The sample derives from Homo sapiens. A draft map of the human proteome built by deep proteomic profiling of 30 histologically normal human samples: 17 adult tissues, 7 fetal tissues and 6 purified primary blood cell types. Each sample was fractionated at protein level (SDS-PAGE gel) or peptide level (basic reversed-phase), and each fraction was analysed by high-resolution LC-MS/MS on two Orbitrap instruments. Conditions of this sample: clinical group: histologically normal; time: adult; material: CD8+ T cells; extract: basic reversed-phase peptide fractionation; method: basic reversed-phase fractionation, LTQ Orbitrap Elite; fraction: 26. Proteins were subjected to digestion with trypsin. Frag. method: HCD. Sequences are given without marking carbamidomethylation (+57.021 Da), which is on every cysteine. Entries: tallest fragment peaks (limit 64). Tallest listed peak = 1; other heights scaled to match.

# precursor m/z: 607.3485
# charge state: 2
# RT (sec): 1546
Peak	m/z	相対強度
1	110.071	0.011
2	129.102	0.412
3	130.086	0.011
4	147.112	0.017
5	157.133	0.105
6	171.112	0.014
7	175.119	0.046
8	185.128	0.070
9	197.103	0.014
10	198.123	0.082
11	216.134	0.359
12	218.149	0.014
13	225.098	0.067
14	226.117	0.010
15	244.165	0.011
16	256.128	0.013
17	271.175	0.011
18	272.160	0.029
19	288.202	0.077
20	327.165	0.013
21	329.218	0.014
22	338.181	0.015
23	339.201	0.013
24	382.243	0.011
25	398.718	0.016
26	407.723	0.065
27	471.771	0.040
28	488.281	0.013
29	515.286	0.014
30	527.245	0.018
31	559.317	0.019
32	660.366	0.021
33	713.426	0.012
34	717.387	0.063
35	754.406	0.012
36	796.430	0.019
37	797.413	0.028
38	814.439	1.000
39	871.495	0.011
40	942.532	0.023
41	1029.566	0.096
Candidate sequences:
#1 ALSKPGTAAELR: 0.99
Modified residues: none
Elemental formula: C52H92N16O17
Monoisotopic mass: 1212.6826 Da
Share of listed intensity explained: 78%
Source protein: Dedicator of cytokinesis protein 9 (DOCK9, Q9BZ29)
Precursor neutral mass: 1212.682 Da
Order not shown by the fragments: A1-L2, A9-E10
Peak identities:
157.13	a_2
175.12	y_1
185.13	b_2
198.12	SK-H2O internal
216.13	SK internal
244.17	a_3
256.13	PGT internal
271.18	y_2-NH3
272.16	b_3
288.20	y_2
327.17	PGTA internal
329.22	LSK internal
382.24	b_4-H2O
398.72	y_8-H2O++
407.72	y_8++
471.77	y_9++
488.28	y_4
515.29	y_10++
527.25	PGTAAE internal
559.32	y_5
660.37	y_6
717.39	y_7
796.43	y_8-H2O
797.41	y_8-NH3
814.44	y_8
942.53	y_9
1029.57	y_10